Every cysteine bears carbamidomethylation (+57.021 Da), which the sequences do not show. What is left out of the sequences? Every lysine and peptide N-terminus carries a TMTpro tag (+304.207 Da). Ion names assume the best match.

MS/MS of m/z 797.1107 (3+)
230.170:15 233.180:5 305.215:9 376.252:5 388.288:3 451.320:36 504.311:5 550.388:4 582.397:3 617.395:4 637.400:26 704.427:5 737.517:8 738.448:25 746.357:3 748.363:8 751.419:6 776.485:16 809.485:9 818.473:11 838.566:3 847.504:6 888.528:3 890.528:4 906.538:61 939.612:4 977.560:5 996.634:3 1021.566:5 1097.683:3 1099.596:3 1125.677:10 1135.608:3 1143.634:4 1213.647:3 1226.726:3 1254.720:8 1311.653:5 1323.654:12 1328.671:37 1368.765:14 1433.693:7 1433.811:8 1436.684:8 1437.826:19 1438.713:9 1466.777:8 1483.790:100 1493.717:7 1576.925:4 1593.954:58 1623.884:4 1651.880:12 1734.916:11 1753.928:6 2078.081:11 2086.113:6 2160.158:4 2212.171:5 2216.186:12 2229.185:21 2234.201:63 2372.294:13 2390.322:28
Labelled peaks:
1483.790  b8
906.538  y5
451.320  y1
637.400  y2
738.448  y3
1368.765  b7
1651.880  b10
1734.916  b11-H2O
1125.677  b5
809.485  y4
305.215  whole tag
1254.720  b6
1466.777  b8-NH3
737.517  b1
1433.693  y10-NH3
1021.566  y6
939.612  b3
1623.884  a10
1135.608  y7
838.566  b2
888.528  y5-H2O
1097.683  a5
1226.726  a6
996.634  b4
Rank 1: KTTGEENDPATWK (confidence 0.99)
Mods: only the fixed ones | Monoisotopic mass: 2388.3107 Da | Matched intensity: 45% | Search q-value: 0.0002 | Protein: Dynamin-1-like protein (Dnm1l, O35303) | Position in protein: 77-89 | Species: Rattus norvegicus | Residues the ladder does not order: none

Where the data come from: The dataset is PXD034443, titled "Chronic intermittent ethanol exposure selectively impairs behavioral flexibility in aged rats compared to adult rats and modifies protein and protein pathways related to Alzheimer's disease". Sample: Rattus norvegicus. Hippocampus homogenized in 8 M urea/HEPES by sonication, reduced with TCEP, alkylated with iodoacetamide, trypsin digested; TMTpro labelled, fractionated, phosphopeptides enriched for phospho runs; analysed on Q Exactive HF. Sample conditions: material: hippocampus; time: young adult (8 weeks old at start); tmt mix: ethanol gavage and water gavage rats; fraction: 3. Proteolysis was carried out with trypsin. Recorded on Q Exactive HF.